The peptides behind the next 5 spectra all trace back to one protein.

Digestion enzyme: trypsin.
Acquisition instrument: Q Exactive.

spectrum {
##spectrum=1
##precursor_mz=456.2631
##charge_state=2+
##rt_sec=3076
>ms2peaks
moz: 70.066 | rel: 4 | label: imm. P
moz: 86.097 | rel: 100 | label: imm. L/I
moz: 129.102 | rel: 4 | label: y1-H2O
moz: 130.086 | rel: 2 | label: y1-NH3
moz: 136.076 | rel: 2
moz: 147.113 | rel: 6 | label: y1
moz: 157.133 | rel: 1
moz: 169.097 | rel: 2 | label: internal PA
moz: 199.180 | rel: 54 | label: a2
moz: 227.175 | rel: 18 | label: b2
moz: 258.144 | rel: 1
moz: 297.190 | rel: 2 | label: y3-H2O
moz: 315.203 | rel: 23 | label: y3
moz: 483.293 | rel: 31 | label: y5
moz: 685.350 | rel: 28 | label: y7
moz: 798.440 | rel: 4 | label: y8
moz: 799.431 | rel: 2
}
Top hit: LLSDPAPAK
Conf.: 0.99
Also possible: none found

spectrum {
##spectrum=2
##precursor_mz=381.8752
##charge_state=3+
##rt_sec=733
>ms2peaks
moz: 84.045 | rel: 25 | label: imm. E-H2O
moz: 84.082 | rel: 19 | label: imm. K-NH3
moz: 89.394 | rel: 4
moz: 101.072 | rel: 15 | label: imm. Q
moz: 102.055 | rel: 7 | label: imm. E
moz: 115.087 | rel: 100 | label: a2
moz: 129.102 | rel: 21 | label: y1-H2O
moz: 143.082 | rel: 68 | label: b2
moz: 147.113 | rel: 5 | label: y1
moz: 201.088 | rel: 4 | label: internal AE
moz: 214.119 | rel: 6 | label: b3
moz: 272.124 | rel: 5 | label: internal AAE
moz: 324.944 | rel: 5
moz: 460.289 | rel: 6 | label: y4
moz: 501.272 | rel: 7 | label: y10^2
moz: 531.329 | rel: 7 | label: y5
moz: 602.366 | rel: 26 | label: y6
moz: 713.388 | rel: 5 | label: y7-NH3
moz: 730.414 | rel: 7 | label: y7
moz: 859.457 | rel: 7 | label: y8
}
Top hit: AAAAEQAAANKK
Conf.: 0.99
Also possible: none found

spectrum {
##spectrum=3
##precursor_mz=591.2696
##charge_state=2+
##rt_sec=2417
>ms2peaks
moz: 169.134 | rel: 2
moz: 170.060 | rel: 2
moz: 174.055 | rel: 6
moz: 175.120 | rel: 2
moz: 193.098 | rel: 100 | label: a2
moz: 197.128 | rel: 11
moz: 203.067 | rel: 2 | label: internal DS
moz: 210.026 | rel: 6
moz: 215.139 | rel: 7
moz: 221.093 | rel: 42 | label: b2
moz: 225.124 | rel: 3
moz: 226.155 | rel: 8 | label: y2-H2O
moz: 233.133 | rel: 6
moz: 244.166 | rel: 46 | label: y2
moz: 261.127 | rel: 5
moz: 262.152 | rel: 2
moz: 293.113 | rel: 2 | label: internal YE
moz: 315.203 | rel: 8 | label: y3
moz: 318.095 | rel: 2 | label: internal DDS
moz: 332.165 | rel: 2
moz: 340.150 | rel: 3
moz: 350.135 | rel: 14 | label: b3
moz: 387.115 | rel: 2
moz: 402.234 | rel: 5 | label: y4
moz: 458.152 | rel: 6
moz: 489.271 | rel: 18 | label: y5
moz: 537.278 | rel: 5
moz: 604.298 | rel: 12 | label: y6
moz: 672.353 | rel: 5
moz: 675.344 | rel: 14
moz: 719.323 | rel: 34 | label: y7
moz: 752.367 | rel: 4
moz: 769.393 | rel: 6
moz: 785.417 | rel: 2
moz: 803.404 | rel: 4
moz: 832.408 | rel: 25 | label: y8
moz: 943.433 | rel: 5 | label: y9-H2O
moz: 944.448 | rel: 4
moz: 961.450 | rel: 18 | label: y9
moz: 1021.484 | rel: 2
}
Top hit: GYEIDDSSAPK
Conf.: 0.99
Also possible: none found

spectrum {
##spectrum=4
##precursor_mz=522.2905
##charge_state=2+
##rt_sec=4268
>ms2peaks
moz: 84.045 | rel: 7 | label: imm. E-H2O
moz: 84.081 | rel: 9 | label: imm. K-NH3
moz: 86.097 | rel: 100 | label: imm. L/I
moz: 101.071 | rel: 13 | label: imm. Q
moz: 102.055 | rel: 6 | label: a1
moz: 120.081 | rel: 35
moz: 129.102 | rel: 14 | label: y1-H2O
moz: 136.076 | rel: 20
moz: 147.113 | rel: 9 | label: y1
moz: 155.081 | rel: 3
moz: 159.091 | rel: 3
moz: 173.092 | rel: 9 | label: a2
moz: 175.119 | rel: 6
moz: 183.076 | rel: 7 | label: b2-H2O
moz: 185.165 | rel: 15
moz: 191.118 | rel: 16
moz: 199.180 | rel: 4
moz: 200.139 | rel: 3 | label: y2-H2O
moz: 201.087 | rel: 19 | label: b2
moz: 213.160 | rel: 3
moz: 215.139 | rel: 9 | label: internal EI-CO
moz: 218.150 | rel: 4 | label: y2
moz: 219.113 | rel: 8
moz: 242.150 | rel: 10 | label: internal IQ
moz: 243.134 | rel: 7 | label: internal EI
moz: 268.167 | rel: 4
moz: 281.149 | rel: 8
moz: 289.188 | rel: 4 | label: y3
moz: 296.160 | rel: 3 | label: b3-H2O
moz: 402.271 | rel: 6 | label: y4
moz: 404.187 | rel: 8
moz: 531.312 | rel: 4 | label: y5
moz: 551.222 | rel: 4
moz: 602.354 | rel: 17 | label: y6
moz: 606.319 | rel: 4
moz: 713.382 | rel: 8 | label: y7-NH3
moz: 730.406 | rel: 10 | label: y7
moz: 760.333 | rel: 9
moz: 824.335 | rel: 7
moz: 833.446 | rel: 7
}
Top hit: EAIQAEIAAK
Conf.: 0.99
Also possible: none found

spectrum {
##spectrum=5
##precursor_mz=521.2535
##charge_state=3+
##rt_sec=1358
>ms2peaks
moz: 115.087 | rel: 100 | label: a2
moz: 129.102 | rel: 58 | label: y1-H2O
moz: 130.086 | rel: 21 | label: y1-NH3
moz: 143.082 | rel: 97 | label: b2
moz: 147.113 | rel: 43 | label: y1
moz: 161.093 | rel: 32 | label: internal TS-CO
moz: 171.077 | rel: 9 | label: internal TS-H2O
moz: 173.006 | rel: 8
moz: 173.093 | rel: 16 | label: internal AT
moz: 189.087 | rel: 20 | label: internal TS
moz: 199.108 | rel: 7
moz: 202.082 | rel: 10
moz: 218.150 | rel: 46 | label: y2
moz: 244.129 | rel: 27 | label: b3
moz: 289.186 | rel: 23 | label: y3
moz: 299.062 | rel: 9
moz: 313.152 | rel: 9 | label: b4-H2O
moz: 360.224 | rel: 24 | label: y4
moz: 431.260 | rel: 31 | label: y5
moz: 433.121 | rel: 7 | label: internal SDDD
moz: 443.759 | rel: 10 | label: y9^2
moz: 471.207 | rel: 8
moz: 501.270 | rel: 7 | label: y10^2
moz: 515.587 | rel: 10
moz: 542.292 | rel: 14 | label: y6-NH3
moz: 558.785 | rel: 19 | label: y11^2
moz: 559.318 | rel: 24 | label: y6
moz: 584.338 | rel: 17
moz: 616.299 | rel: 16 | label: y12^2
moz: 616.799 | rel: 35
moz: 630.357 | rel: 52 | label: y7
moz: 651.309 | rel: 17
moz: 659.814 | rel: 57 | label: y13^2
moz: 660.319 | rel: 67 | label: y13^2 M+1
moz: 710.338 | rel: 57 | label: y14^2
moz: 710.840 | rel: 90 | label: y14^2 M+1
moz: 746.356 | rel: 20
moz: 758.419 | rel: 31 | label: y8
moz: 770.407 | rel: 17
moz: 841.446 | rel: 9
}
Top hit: AATSDDDKQAQAAAAK
Conf.: 0.99
Also possible: none found

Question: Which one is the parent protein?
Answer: Uncharacterized protein (THAPSDRAFT_9394, B8CB74, Thalassiosira pseudonana).

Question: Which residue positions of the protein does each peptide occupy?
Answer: LLSDPAPAK (55-63), EAIQAEIAAK (192-201), GYEIDDSSAPK (284-294), AAAAEQAAANKK (389-400), AATSDDDKQAQAAAAK (489-504).

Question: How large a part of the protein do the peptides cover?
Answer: That is 58 of 663 residues, so 9%.